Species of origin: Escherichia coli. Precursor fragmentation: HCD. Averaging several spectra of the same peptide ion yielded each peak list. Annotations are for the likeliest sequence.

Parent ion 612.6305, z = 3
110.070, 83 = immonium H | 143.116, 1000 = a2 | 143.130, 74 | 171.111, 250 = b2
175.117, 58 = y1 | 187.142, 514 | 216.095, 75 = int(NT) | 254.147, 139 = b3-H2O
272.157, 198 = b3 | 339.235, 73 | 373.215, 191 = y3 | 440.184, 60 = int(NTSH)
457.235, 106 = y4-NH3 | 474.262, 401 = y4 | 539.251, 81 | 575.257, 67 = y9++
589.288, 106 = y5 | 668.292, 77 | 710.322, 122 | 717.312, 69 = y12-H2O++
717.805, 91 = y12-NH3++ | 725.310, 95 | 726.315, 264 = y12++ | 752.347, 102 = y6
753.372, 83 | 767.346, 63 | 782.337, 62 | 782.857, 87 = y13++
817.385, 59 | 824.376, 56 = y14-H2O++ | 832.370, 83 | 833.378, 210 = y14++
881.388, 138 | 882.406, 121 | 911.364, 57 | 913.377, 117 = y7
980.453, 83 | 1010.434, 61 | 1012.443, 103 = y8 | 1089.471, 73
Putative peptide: GITINTSHVE[Dioxidation]YDTPTR, probability 99%
PTMs: dioxidation on E10; Bond coverage: 11 of 15; Order taken from the database: G1-I2, N5-S7, P14-T15